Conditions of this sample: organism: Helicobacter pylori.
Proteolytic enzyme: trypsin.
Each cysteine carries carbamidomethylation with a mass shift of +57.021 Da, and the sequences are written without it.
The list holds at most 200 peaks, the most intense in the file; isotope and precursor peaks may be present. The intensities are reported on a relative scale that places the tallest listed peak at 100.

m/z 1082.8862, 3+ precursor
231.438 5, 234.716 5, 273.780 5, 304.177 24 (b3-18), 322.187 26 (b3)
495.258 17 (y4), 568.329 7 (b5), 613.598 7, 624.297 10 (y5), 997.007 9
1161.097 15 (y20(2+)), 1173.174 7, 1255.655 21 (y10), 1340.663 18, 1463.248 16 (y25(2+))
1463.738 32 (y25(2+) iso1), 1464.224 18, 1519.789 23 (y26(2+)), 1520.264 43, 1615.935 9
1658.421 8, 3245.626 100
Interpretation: HAIFVNEDAPNLRDTNAIIEYILENFSK - high
Modifications: none; Chemical formula: C146H224N38O46; Precursor error: +0.3 ppm; Explained intensity: 45%; Backbone bonds with an ion: 7 of 27; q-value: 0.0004; Protein: Uncharacterized protein HP_0396 (HP_0396, O25157); Precursor neutral mass: 3245.637 Da; Residues whose order the peaks leave open: H1-A2, F4-V5, N6-D8, A9-I18, I19-L23, N25-K28